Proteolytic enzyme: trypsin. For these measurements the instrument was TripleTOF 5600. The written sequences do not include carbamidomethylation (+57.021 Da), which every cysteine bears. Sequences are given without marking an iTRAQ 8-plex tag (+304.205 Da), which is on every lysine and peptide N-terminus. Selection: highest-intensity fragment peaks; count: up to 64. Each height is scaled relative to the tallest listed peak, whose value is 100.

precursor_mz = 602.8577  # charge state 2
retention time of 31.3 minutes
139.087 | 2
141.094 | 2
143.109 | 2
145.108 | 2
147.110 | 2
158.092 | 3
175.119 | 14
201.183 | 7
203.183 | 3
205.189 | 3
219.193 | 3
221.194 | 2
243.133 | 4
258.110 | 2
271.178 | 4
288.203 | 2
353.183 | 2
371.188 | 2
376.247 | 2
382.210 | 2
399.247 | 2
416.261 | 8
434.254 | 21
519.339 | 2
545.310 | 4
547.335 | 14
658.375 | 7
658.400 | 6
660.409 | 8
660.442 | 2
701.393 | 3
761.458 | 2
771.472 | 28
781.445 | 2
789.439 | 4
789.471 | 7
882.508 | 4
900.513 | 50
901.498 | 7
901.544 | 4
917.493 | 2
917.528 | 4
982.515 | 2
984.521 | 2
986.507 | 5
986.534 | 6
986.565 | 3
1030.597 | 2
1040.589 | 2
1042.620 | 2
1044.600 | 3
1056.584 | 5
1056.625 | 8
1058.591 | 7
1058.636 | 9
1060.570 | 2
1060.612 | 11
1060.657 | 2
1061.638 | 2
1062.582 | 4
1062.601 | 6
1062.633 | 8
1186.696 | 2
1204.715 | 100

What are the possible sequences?
ELIEQLR [99%]

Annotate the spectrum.
y_1-NH3 = 158.092, y_1 = 175.119, y_2-NH3 = 271.178, y_2 = 288.203, y_3 = 416.261, b_1 = 434.254, a_2 = 519.339, y_4 = 545.310, b_2 = 547.335, y_5 = 658.400, y_6 = 771.472, b_4 = 789.471, b_5-NH3 = 900.513, b_5 = 917.528, b_6 = 1030.597, prec = 1204.715

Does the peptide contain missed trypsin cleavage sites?
None present.

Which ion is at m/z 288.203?
Assignment for m/z 288.203: y_2, i.e. the last 2 residues (LR), charge 1+.